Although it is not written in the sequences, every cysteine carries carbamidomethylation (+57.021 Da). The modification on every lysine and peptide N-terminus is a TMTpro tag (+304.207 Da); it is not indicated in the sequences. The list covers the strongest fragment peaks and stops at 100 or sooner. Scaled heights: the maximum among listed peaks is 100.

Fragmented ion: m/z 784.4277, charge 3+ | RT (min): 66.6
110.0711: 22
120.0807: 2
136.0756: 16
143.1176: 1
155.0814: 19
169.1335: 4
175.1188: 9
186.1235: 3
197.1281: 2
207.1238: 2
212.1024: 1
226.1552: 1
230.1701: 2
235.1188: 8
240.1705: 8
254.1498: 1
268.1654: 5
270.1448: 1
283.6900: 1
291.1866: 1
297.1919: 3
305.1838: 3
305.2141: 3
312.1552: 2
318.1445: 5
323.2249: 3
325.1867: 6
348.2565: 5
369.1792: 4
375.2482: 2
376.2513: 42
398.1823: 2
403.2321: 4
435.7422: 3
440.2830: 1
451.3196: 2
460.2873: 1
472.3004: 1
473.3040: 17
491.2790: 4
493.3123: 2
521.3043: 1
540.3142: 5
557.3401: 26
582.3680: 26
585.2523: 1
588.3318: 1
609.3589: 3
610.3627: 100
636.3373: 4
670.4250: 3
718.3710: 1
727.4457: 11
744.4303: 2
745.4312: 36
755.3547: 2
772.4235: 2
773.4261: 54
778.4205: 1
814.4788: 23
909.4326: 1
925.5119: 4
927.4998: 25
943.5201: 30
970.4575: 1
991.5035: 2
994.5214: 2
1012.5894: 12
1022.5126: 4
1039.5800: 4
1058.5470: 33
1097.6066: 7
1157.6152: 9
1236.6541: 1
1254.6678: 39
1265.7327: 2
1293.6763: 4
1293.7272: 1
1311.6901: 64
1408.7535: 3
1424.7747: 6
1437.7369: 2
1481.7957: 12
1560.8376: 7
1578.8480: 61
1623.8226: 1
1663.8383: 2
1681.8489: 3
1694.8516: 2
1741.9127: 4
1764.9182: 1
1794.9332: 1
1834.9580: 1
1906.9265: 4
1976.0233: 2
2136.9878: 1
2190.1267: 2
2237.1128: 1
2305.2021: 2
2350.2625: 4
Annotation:
ion	m/z
y1 +R	175.1188
y4 +TAI	460.2873
y5 +P	557.3401
y6 +I	670.4250
y7 +G	727.4457
y8 +S	814.4788
y9 +E	943.5201
y10 +D	1058.5470
y11 +V	1157.6152
y12 +P	1254.6678
y13 +G	1311.6901
y14 +I	1424.7747
y15 +G	1481.7957
y16 +P	1578.8480
y17 +Y	1741.9127
y19 +PH	1976.0233
b1 +A	376.2513
b2 +P	473.3040
b3 +H	610.3627
b4 +Y	773.4261
b5(2+) +P	435.7422
b6 +G	927.4998
b8 +IG	1097.6066
b10 +PV	1293.7272
b11 +D	1408.7535
b14 +ESG	1681.8489
b15 +I	1794.9332
y5-NH3	540.3142
y9-H2O	925.5119
y12-H2O	1236.6541
y13-H2O	1293.6763
y16-H2O	1560.8376
b14-H2O	1663.8383
a1	348.2565
a3	582.3680
a4	745.4312
a10	1265.7327
precursor-H2O(3+)	778.4205
PG internal	155.0814
PV-CO internal	169.1335
PV internal	197.1281
PH-CO internal	207.1238
PH internal	235.1188
GPV internal	254.1498
PGI internal	268.1654
PTA internal	270.1448
PVD internal	312.1552
YPG internal	318.1445
PGIG internal	325.1867
GPVD internal	369.1792
PHY internal	398.1823
PGIGPV internal	521.3043
PVDESG internal	585.2523
imm. H	110.0711
imm. Y	136.0756
whole tag	305.2141
Candidates:
1) APHYPGIGPVDESGIPTAIR	99%
Theoretical neutral mass: 2350.2606 Da | Precursor error: +0.3 ppm | Intensity explained: 88% | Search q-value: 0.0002 | Measured neutral mass: 2350.261 Da | Residues the ladder does not order: T17-I19

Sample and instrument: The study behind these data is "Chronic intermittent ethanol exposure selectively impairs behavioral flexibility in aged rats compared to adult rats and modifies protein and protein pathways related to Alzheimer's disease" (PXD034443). The sample originates from Rattus norvegicus. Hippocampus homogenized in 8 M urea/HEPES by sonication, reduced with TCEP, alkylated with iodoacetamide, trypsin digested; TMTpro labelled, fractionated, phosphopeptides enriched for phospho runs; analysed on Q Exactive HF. Sample conditions: material: hippocampus; time: aged (70 weeks old at start); tmt mix: ethanol gavage and water gavage rats; fraction: 23. Protein digestion was performed with trypsin. Analysis was carried out on Q Exactive HF.